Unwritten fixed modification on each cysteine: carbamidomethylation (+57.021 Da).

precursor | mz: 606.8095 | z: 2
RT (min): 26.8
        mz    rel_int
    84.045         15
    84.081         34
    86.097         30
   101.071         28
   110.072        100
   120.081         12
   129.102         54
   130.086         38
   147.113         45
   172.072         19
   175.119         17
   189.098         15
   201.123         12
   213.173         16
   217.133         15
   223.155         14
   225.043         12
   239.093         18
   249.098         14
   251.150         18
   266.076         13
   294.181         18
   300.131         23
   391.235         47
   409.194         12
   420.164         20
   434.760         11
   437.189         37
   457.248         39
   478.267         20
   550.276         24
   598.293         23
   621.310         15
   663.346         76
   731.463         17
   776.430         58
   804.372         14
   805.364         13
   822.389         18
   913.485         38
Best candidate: NGQHIANSPFK (almost certain, 99%)
Mods: none
Molecular formula: C53H81N17O16
Calculated mass: 1211.6047 Da
Intensity explained: 85%
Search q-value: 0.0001
From protein: Uncharacterized protein (DPMN_118122, A0A9D4JN80)
Protein positions: 3219-3229
Taxon: Dreissena polymorpha
Precursor neutral mass: 1211.604 Da
Order not shown by the fragments: N1-G2
Explained peaks: 84.045: immonium Q-NH3, 84.081: immonium K-NH3, 86.097: immonium L/I, 101.071: immonium Q, 110.072: immonium H, 120.081: immonium F, 129.102: y1-H2O, 130.086: y1-NH3, 147.113: y1, 172.072: b2, 223.155: int(HI-CO), 251.150: int(HI), 294.181: y2, 300.131: b3, 391.235: y3, 409.194: a4, 420.164: b4-NH3, 437.189: b4, 457.248: y8²⁺, 478.267: y4, 550.276: b5, 598.293: precursor-NH3²⁺, 621.310: b6, 663.346: y6, 776.430: y7, 804.372: b8-H2O, 805.364: b8-NH3, 822.389: b8, 913.485: y8

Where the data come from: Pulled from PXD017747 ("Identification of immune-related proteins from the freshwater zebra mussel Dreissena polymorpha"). The biological material was derived from Dreissena polymorpha. The digesting enzyme was trypsin. Note that the instrument was Q Exactive HF.